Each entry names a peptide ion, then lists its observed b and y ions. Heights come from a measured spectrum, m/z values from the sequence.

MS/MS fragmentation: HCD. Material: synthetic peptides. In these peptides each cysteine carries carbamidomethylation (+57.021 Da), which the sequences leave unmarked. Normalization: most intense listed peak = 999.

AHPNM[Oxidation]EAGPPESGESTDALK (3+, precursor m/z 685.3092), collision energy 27
[147.113, 57] <y(1)>
[209.103, 106] <b(2)>
[331.234, 31] <y(3)>
[348.642, 59] <b(6)++>
[384.161, 36] <b(7)++>
[412.671, 135] <b(8)++>
[461.198, 172] <b(9)++>
[509.724, 69] <b(10)++>
[567.270, 88] <y(11)++>
[574.245, 88] <b(11)++>
[615.796, 999] <y(12)++>
[634.341, 65] <y(6)>
[644.307, 136] <y(13)++>
[696.277, 81] <b(6)>
[763.383, 74] <y(7)>
[767.314, 181] <b(7)>
[820.405, 276] <y(8)>
[824.336, 868] <b(8)>
[907.437, 276] <y(9)>
[921.388, 151] <b(9)>
[923.412, 61] <y(18)++>
[1036.479, 91] <y(10)>
[1133.532, 629] <y(11)>
[1147.484, 41] <b(11)>
[1230.585, 44] <y(12)>
[1287.606, 44] <y(13)>

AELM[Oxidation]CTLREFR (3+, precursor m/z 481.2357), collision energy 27
[175.119, 18] <y(1)>
[201.087, 247] <b(2)>
[304.169, 10] <y(4)++>
[314.171, 24] <b(3)>
[322.187, 85] <y(2)>
[360.711, 15] <y(5)++>
[411.235, 32] <y(6)++>
[451.230, 9] <y(3)>
[461.206, 8] <b(4)>
[491.250, 253] <y(7)++>
[496.239, 2] <b(8)++>
[564.768, 390] <y(8)++>
[621.310, 999] <y(9)++>
[685.831, 176] <y(10)++>

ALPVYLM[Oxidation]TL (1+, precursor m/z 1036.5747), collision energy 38
[132.102, 42] <y(1)>
[185.128, 413] <b(2)>
[233.150, 140] <y(2)>
[282.181, 999] <b(3)>
[380.185, 307] <y(3)>
[381.250, 320] <b(4)>
[493.269, 57] <y(4)>
[544.313, 448] <b(5)>
[852.454, 24] <y(7)>

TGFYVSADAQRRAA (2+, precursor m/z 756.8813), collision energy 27
[306.145, 433] <b(3)>
[317.193, 119] <y(3)>
[469.208, 283] <b(4)>
[568.277, 166] <b(5)>
[604.313, 135] <y(11)++>
[672.390, 999] <y(6)>
[676.839, 358] <b(12)++>
[712.357, 294] <b(13)++>
[841.373, 350] <b(8)>
[945.486, 111] <y(9)>

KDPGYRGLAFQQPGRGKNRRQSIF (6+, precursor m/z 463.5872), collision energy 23
[166.086, 59] <y(1)>
[244.129, 38] <b(2)>
[369.198, 7] <b(10)+++>
[387.698, 33] <b(7)++>
[411.884, 25] <b(11)+++>
[440.253, 11] <y(11)+++>
[444.240, 179] <b(8)++>
[454.570, 6] <b(12)+++>
[460.757, 10] <y(7)++>
[472.604, 999] <y(12)+++>
[479.759, 765] <b(9)++>
[515.290, 499] <y(13)+++>
[553.293, 310] <b(10)++>
[557.977, 495] <y(14)+++>
[606.999, 98] <y(15)+++>
[617.322, 151] <b(11)++>
[630.678, 12] <y(16)+++>

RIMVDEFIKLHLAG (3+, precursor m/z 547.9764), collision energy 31
[147.076, 94] <y(2)>
[260.160, 43] <y(3)>
[376.245, 22] <y(7)++>
[397.219, 35] <y(4)>
[401.233, 48] <b(3)>
[449.779, 21] <y(8)++>
[500.301, 39] <b(4)>
[510.303, 36] <y(5)>
[514.300, 42] <y(9)++>
[615.328, 218] <b(5)>
[623.355, 82] <b(10)++>
[638.398, 117] <y(6)>
[691.884, 999] <b(11)++>
[744.371, 199] <b(6)>
[748.426, 93] <b(12)++>
[751.482, 55] <y(7)>
[891.439, 116] <b(7)>
[1004.523, 47] <b(8)>
[1245.702, 18] <b(10)>

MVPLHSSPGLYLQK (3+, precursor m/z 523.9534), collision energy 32
[147.113, 266] <y(1)>
[231.116, 374] <b(2)>
[275.171, 154] <y(2)>
[276.163, 64] <y(4)++>
[388.255, 192] <y(3)>
[409.742, 162] <y(7)++>
[551.319, 235] <y(4)>
[565.304, 999] <y(10)++>
[621.846, 111] <y(11)++>
[664.403, 57] <y(5)>
[670.372, 916] <y(12)++>
[719.906, 119] <y(13)++>
[721.424, 151] <y(6)>
[818.477, 459] <y(7)>
[905.509, 262] <y(8)>
[992.541, 478] <y(9)>
[1129.600, 156] <y(10)>

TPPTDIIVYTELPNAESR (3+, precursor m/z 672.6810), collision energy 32
[175.119, 71] <y(1)>
[199.108, 45] <b(2)>
[262.151, 72] <y(2)>
[296.160, 16] <b(3)>
[337.167, 130] <y(6)++>
[391.194, 24] <y(3)>
[393.709, 37] <y(7)++>
[462.231, 41] <y(4)>
[512.235, 32] <b(5)>
[576.274, 57] <y(5)>
[625.319, 104] <b(6)>
[673.326, 999] <y(6)>
[738.403, 205] <b(7)>
[786.410, 152] <y(7)>
[837.472, 273] <b(8)>
[915.453, 101] <y(8)>
[1000.535, 55] <b(9)>
[1016.501, 87] <y(9)>
[1101.583, 19] <b(10)>
[1179.564, 61] <y(10)>
[1230.625, 41] <b(11)>
[1278.632, 14] <y(11)>

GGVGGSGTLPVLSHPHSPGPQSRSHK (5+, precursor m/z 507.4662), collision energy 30
[115.050, 36] <b(2)>
[147.113, 65] <y(1)>
[214.119, 61] <b(3)>
[271.140, 27] <b(4)>
[371.204, 12] <y(3)>
[415.194, 9] <b(6)>
[420.228, 28] <y(7)++>
[438.894, 91] <y(12)+++>
[448.738, 9] <y(8)++>
[472.215, 11] <b(7)>
[484.580, 10] <y(13)+++>
[485.256, 15] <b(16)+++>
[497.265, 204] <y(9)++>
[513.591, 59] <y(14)+++>
[540.781, 95] <y(10)++>
[551.285, 229] <y(15)+++>
[573.263, 73] <b(8)>
[584.308, 170] <y(16)+++>
[609.310, 50] <y(11)++>
[610.325, 10] <b(14)++>
[614.337, 32] <y(5)>
[616.659, 999] <y(17)+++>
[654.354, 63] <y(18)+++>
[657.837, 386] <y(12)++>
[658.852, 117] <b(15)++>
[686.347, 27] <b(9)>
[726.366, 41] <y(13)++>
[727.381, 29] <b(16)++>
[769.882, 147] <y(14)++>
[770.897, 56] <b(17)++>
[826.424, 299] <y(15)++>
[839.448, 29] <y(7)>
[875.958, 88] <y(16)++>
[896.460, 26] <b(20)++>
[896.470, 26] <y(8)>
[924.485, 73] <y(17)++>
[993.522, 112] <y(9)>
[1080.554, 56] <y(10)>
[1217.613, 9] <y(11)>
[1314.666, 26] <y(12)>

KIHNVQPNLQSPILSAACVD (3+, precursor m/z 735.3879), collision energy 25
[134.045, 86] <y(1)>
[233.113, 603] <y(2)>
[360.711, 99] <b(6)++>
[379.245, 38] <b(3)>
[393.144, 187] <y(3)>
[409.238, 28] <b(7)++>
[464.181, 42] <y(4)>
[466.259, 67] <b(8)++>
[522.801, 128] <b(9)++>
[586.830, 128] <b(10)++>
[592.357, 110] <b(5)>
[622.250, 45] <y(6)>
[630.346, 269] <b(11)++>
[678.873, 84] <b(12)++>
[720.415, 253] <b(6)>
[735.415, 999] <b(13)++>
[791.957, 750] <b(14)++>
[835.473, 469] <b(15)++>
[870.991, 463] <b(16)++>
[906.510, 961] <b(17)++>
[931.511, 36] <b(8)>
[945.471, 55] <y(9)>
[986.525, 786] <b(18)++>
[1032.503, 43] <y(10)>
[1044.595, 68] <b(9)>
[1172.653, 68] <b(10)>
[1259.686, 156] <b(11)>

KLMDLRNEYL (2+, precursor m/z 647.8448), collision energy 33
[132.102, 40] <y(1)>
[242.186, 73] <b(2)>
[295.165, 56] <y(2)>
[373.227, 39] <b(3)>
[436.245, 9] <b(7)++>
[488.254, 69] <b(4)>
[500.766, 119] <b(8)++>
[582.298, 87] <b(9)++>
[694.352, 131] <y(5)>
[757.439, 19] <b(6)>
[807.436, 801] <y(6)>
[871.482, 10] <b(7)>
[922.463, 346] <y(7)>
[1000.524, 100] <b(8)>
[1053.503, 999] <y(8)>
[1163.588, 26] <b(9)>
[1166.587, 684] <y(9)>

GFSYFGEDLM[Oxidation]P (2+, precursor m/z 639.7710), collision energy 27
[116.071, 999] <y(1)>
[205.097, 221] <b(2)>
[263.106, 261] <y(2)>
[292.129, 208] <b(3)>
[602.261, 81] <b(5)>
[824.349, 95] <y(7)>
[903.352, 177] <b(8)>
[1016.436, 146] <b(9)>
[1163.471, 118] <b(10)>

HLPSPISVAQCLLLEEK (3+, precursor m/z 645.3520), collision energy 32
[147.113, 203] <y(1)>
[251.150, 684] <b(2)>
[266.648, 367] <b(5)++>
[276.155, 420] <y(2)>
[323.190, 121] <b(6)++>
[366.706, 363] <b(7)++>
[405.198, 510] <y(3)>
[416.240, 112] <b(8)++>
[435.235, 755] <b(4)>
[451.758, 250] <b(9)++>
[452.744, 78] <y(7)++>
[515.788, 39] <b(10)++>
[516.773, 77] <y(8)++>
[518.282, 817] <y(4)>
[532.288, 47] <b(5)>
[552.292, 70] <y(9)++>
[595.803, 159] <b(11)++>
[631.366, 653] <y(5)>
[645.372, 620] <b(6)>
[652.345, 91] <b(12)++>
[708.887, 28] <b(13)++>
[732.404, 759] <b(7)>
[744.450, 526] <y(6)>
[750.411, 26] <y(13)++>
[831.472, 485] <b(8)>
[902.509, 312] <b(9)>
[904.481, 999] <y(7)>
[1030.568, 199] <b(10)>
[1032.539, 657] <y(8)>
[1103.577, 760] <y(9)>
[1190.599, 82] <b(11)>
[1202.645, 96] <y(10)>
[1289.677, 239] <y(11)>
[1303.683, 69] <b(12)>
[1416.767, 25] <b(13)>